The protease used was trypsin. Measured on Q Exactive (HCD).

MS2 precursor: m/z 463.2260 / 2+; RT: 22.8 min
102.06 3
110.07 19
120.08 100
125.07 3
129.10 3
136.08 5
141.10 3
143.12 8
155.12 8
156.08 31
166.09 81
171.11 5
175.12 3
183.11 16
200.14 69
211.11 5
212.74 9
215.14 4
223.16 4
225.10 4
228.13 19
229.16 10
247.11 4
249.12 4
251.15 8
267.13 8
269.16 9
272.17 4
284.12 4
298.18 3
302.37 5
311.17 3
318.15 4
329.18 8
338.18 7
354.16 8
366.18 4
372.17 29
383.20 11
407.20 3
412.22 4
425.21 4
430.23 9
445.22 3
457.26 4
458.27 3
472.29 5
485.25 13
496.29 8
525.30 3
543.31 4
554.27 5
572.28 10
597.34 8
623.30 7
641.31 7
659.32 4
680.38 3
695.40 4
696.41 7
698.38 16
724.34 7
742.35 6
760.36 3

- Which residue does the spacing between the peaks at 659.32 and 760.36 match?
  A difference of 101.04 is observed; it matches threonine (T), residue mass 101.05.

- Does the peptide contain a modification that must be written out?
  Modifications to report: none.

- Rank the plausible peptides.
  FSHISSTF
ID confidence: 98%
Lower-ranked matches: none

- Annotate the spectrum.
  Imm-H (110.07), Imm-F (120.08), y1 (166.09), internal HI-CO (223.16), internal SH (225.10), y2-H2O (249.12), internal HI (251.15), y2 (267.13), internal SHI (338.18), b3-H2O (354.16), b3 (372.17), internal SHIS (425.21), a4 (457.26), b4 (485.25), b5 (572.28), b6-H2O (641.31), b6 (659.32), b7-H2O (742.35), b7 (760.36)

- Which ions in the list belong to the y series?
  y1 and y2.

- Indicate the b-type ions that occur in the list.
  b3, b4, b5, b6 and b7.

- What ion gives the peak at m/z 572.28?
  The ion at m/z 572.28 is b5, corresponding to the first 5 residues (FSHIS), charge 1+.

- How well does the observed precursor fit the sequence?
  Theoretical m/z = 463.2243, thus error = +3.6 ppm.